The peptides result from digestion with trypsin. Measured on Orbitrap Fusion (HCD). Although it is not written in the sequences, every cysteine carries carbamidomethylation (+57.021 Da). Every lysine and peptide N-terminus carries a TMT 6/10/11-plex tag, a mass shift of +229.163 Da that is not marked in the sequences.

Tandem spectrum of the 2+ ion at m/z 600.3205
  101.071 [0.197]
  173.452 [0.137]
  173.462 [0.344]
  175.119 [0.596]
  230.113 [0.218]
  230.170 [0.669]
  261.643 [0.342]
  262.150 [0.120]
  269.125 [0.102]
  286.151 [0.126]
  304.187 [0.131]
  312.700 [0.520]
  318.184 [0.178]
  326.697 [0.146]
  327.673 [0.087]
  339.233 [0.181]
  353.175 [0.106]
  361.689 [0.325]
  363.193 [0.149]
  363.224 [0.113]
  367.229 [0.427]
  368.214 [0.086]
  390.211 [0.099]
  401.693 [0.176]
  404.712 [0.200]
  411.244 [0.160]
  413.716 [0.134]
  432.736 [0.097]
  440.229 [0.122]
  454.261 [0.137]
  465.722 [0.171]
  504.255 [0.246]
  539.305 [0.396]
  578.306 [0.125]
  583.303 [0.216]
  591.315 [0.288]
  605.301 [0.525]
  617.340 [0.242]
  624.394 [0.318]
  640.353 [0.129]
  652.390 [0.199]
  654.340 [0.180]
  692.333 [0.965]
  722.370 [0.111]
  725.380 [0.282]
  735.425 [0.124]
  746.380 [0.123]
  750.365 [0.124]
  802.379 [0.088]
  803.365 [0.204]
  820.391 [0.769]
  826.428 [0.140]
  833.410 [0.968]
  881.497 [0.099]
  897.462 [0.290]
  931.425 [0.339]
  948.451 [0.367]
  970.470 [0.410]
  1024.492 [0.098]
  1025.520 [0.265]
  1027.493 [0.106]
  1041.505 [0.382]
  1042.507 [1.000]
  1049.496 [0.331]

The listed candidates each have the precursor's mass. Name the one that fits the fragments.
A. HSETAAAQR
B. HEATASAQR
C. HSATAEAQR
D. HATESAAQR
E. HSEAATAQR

E
Matched fragment ions of the b and y series: 11 for A, 7 for B, 9 for C, 8 for D and 15 for E.

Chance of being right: 0.99
Assignments: y8 (833.410) | intact tag (230.170) | y1 (175.119) | b1 (367.229) | b7 (897.462) | precursor-H2O++ (591.315) | b5 (725.380) | b8 (1025.520) | b8-H2O++ (504.255) | y6 (617.340) | b3 (583.303) | b6-H2O++ (404.712) | Q immonium (101.071) | a1 (339.233) | b4 (654.340) | b5++ (363.193) | b6 (826.428) | b2 (454.261) | b6++ (413.716) | y2-NH3 (286.151) | y7 (746.380) | b7-H2O++ (440.229) | b4++ (327.673)